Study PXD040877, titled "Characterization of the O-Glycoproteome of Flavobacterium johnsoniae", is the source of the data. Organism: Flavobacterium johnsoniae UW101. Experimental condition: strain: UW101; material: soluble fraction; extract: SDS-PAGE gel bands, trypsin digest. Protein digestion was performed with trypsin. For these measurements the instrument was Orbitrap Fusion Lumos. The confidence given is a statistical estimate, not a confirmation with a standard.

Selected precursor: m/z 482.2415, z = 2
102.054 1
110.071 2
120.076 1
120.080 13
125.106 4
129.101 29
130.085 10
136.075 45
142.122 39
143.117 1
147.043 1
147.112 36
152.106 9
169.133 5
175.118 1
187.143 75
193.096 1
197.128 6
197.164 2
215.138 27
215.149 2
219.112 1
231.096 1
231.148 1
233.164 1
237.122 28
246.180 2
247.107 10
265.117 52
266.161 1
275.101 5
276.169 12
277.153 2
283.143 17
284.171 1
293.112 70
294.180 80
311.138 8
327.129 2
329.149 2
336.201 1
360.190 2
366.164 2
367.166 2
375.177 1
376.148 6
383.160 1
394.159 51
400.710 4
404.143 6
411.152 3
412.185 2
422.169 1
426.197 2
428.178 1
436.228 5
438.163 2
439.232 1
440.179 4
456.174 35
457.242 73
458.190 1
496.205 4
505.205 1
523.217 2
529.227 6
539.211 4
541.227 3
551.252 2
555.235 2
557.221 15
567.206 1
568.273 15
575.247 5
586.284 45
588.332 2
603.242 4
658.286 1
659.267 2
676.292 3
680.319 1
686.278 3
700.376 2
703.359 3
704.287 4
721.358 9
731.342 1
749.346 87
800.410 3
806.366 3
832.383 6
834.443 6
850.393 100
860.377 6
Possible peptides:
* ITYEYFK (0.99)
Mods: none; Molecular formula: C48H66N8O13; Calculated mass: 962.4749 Da; Precursor error: -6.7 ppm; Bonds covered: 6 of 6; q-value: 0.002; Protein: UDP-glucuronate decarboxylase (Fjoh_1037, A5FL45); Residues: 301-307; Protein's organism: Flavobacterium johnsoniae; Precursor neutral mass: 962.468 Da; Stretches of unproven order: none
Peaks accounted for:
102.054  imm. E
120.080  imm. F
129.101  y1-18
130.085  y1-17
136.075  imm. Y
147.112  y1
187.143  a2
197.128  b2-18
215.138  b2
237.122  int(TY-28)
247.107  int(TY-18)
265.117  int(TY)
275.101  int(YE-18)
276.169  y2-18
277.153  y2-17
283.143  int(YF-28)
293.112  int(YE)
294.180  y2
311.138  int(YF)
360.190  b3-18
375.177  y5(2+)
376.148  int(TYE-18)
394.159  int(TYE)
422.169  int(EYF-18)
438.163  int(YEY-18)
439.232  y3-18
440.179  int(EYF)
456.174  int(YEY)
457.242  y3
557.221  int(TYEY)
568.273  y4-18
586.284  y4
603.242  int(YEYF)
731.342  y5-18
749.346  y5
832.383  y6-18
850.393  y6